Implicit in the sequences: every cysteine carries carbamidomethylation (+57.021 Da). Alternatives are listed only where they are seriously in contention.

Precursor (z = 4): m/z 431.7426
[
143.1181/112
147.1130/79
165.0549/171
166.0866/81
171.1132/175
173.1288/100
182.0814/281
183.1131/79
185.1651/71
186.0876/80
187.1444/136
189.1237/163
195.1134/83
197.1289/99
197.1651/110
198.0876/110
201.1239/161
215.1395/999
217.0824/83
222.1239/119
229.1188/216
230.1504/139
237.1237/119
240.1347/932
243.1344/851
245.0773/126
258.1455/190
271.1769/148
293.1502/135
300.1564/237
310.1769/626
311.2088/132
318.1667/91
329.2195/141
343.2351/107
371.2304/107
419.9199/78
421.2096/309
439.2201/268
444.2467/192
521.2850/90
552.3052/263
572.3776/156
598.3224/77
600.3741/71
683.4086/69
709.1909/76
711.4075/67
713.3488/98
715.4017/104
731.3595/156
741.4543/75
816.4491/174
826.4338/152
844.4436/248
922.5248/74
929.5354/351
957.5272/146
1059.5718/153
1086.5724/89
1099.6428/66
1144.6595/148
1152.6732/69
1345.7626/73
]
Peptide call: SKLDETKKEILEKY (prob. 0.99)
PTMs: none
Calculated monoisotopic mass: 1722.9404 Da
Precursor mass error: +0.5 ppm
Intensity explained: 24%
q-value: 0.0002
Source protein: Very-long-chain 3-oxooacyl-coA reductase let-767 (let-767, Q09517)
Species: Caenorhabditis elegans
Observed mass: 1722.941 Da
Specificity: one end was not made by the enzyme
Order taken from the database: S1-L3, E5-K7, K8-E9
Peak assignments:
* 310.1769 = y2
* 421.2096 = y3-H2O
* 182.0814 = y1
* 439.2201 = y3
* 552.3052 = y4
* 444.2467 = b4
* 1059.5718 = b9
* 329.2195 = b3
* 293.1502 = y2-NH3
* 311.2088 = b3-H2O
* 371.2304 = int(KEI)
* 521.2850 = b9-H2O 2+
* 922.5248 = y7

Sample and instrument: Species sampled: Caenorhabditis elegans. Experimental condition: strain: syp-4::ha(ie29); gfp::cosa-1(meIs8); genotype: HA-tagged SYP-4, GFP-tagged COSA-1; material: meiotic nuclei from germline; time: young adult (48 hours after L1); medium: peptone-enriched nematode growth medium with E. coli OP50; treatment: bait: anti-HA antibody (SYP-4::HA); extract: anti-HA immunoprecipitation, in-gel digestion. Proteins were digested with chymotrypsin.